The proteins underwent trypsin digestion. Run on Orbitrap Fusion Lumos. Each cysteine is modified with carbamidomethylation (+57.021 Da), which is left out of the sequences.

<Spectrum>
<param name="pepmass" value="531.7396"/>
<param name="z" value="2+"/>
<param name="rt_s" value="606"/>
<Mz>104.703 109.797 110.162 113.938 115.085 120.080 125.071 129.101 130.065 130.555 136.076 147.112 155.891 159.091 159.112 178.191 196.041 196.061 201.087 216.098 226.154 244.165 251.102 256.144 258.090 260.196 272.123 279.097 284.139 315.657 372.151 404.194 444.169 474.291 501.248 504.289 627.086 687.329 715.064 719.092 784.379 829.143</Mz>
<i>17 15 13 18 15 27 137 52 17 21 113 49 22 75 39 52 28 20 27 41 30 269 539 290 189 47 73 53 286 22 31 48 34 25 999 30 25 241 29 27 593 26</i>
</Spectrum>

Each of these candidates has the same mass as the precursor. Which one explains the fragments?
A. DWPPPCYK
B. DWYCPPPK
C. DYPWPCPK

The answer is C.

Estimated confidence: confident
Matched peaks: [(501.248, "y4"), (784.379, "y6"), (251.102, "a2"), (256.144, "internal PW-CO"), (284.139, "internal PW"), (244.165, "y2"), (687.329, "y5"), (258.090, "internal PC"), (136.076, "immonium Y"), (159.091, "immonium W"), (279.097, "b2"), (129.101, "y1-H2O"), (147.112, "y1"), (404.194, "y3"), (444.169, "internal WPC"), (226.154, "y2-H2O")]